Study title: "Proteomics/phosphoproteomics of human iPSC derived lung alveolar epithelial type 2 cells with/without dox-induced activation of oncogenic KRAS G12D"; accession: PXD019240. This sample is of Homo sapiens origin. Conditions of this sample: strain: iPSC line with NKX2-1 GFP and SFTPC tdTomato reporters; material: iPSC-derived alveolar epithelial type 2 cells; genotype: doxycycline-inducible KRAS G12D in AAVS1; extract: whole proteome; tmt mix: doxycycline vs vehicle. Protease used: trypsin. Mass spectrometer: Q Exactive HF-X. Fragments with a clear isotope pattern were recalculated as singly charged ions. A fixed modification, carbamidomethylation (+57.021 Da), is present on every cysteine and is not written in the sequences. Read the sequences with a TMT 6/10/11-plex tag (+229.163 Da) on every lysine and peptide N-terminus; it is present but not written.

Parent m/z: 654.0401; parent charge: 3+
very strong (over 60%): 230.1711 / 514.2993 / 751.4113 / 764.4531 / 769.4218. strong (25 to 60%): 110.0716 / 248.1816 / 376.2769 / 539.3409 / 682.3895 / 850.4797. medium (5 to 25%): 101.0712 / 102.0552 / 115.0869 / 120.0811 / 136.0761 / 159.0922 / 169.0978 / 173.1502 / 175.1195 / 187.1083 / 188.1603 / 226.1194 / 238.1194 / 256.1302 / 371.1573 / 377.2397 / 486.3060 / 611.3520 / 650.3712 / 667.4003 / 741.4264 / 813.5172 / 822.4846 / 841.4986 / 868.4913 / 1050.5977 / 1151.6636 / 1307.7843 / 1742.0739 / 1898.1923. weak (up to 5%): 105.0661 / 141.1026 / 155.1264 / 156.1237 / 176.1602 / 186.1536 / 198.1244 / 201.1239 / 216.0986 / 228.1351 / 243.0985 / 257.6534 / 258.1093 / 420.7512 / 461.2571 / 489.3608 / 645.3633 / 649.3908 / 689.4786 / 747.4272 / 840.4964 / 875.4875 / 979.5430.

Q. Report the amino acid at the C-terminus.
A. Lysine, i.e. K.

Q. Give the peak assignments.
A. 376.28 y1 +K; 539.34 y2 +Y; 667.40 y3 +Q; 764.45 y4 +P; 979.54 y6 +SQ; 377.24 b1 +F; 514.30 b2 +H; 257.65 b2++; 611.35 b3 +P; 682.39 b4 +A; 769.42 b5 +S; 868.49 b6 +V; 649.39 y3-H2O; 650.37 y3-NH3; 747.43 y4-NH3; 875.49 y5-NH3; 751.41 b5-H2O; 850.48 b6-H2O; 1050.60 b8-H2O; 486.31 a2; 741.43 a5; 840.50 a6; 141.10 PA-CO internal; 169.10 PA internal; 187.11 SV internal; 198.12 QP-CO internal; 201.12 LS internal; 216.10 SQ internal; 226.12 QP internal; 238.12 PAS-H2O internal; 256.13 PAS internal; 101.07 imm. Q; 110.07 imm. H; 120.08 imm. F; 136.08 imm. Y; 230.17 cleaved tag

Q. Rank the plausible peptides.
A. FHPASVLSQPQYK, 99%